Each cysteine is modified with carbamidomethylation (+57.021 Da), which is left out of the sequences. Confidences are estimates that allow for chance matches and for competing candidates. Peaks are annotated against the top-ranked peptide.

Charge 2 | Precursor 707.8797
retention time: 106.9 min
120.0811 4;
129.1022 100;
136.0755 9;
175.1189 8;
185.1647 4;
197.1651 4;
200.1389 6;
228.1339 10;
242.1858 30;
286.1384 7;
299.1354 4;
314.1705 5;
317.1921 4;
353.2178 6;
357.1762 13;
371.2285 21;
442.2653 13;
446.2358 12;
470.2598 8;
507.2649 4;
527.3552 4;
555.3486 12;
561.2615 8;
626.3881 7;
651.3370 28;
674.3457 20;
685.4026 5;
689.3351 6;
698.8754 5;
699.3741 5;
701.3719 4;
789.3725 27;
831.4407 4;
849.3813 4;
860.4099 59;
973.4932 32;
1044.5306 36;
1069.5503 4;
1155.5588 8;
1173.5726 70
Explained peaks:
175.1189	y1 +R
317.1921	y3 +AA
446.2358	y4 +E
561.2615	y5 +D
674.3457	y6 +L
789.3725	y7 +D
860.4099	y8 +A
973.4932	y9 +L
1044.5306	y10 +A
1173.5726	y11 +E
651.3370	y12++ +K
242.1858	b2 +LK
371.2285	b3 +E
442.2653	b4 +A
555.3486	b5 +L
626.3881	b6 +A
1155.5588	y11-H2O
353.2178	b3-H2O
527.3552	a5
698.8754	p-H2O++
314.1705	int EAL
699.3741	p-H2O++ 13C
Putative IDs: {"LKEALADLDEAAR": 0.99}
Modified residues: none
Elemental formula: C60H103N17O22
Precursor error: -1.1 ppm
Share of listed intensity explained: 68%
Backbone bonds with an ion: 11 of 12
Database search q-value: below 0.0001

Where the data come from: Recorded for this sample: organism: Synechococcus; treatment: cyanophage infection. The protease used was trypsin. Acquisition details: instrument Q Exactive, fragmentation HCD.